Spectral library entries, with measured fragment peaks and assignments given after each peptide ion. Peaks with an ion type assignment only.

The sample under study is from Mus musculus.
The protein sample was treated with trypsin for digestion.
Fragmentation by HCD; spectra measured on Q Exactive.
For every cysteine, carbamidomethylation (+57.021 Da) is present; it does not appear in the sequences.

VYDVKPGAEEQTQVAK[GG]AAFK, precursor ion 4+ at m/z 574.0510
187.107: 0.194 int. DV-CO
212.103: 0.051 int. QT-H2O
215.103: 0.037 int. DV
226.118: 0.030 int. PGA
228.171: 0.051 int. VK
230.113: 0.109 int. QT
235.144: 1.000 a_2
251.103: 0.034 int. YD-CO
263.139: 0.204 b_2
279.098: 0.174 int. YD
294.182: 0.149 y_2
314.182: 0.037 int. AK[GG]
343.197: 0.027 int. DVK
354.213: 0.031 int. KPGA
355.161: 0.107 int. PGAE
365.217: 0.178 y_3
378.165: 0.187 b_3
385.220: 0.111 int. AK[GG]A
424.754: 0.034 y_7 2+
436.255: 0.313 y_4
484.205: 0.101 int. PGAEE
532.287: 0.039 int. K[GG]AAF
612.260: 0.171 int. PGAEEQ
678.392: 0.320 y_5
749.429: 0.880 y_6
835.927: 0.050 y_15-H2O 2+
836.425: 0.141 y_15-NH3 2+
844.934: 0.298 y_15 2+
848.496: 0.639 y_7
959.523: 0.105 y_8-NH3
976.561: 0.191 y_8
1077.605: 0.171 y_9
1088.520: 0.035 b_10
Posterior probability: 0.99